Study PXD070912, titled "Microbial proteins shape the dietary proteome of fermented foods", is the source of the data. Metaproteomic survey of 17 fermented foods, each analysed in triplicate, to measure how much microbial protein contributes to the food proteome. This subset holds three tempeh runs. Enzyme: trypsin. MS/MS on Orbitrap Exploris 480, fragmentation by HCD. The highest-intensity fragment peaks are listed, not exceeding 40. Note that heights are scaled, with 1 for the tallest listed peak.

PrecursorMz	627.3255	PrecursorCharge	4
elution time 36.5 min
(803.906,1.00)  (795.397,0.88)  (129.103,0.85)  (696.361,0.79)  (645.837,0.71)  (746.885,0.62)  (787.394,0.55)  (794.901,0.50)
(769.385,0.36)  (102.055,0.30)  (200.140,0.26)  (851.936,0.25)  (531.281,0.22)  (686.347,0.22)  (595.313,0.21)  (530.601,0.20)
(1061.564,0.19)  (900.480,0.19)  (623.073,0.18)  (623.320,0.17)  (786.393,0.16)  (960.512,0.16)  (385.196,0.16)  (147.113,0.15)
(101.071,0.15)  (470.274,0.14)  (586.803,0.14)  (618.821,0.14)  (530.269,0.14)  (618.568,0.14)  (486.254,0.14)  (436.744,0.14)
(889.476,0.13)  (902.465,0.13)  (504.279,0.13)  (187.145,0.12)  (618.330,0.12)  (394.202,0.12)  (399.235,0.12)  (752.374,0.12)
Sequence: AKQAASETLNTTTQTAQEKSAQAK (near certain, 99%)
Share of listed intensity explained: 87%
Backbone bonds with an ion: 15 of 23
Order not fixed by the main ion series: A1-K2, Q3-A4, S6-E7, Q17-K19, S20-A23
Peaks accounted for: 147.113 y1, 504.279 y5, 889.476 y8, 960.512 y9, 1061.564 y10, 531.281 y10^2, 595.313 y11^2, 645.837 y12^2, 696.361 y13^2, 746.885 y14^2, 803.906 y15^2, 200.140 b2, 399.235 b4, 470.274 b5, 686.347 b7, 787.394 b8, 394.202 b8^2, 900.480 b9, 129.103 y1-H2O, 586.803 y11-NH3^2, 794.901 y15-H2O^2, 795.397 y15-NH3^2, 851.936 y16-NH3^2, 902.465 y17-NH3^2, 769.385 b8-H2O, 385.196 b8-H2O^2, 623.073 parent-NH3^4, 101.071 Imm-Q, 102.055 Imm-E, 623.320 parent-NH3^4 iso1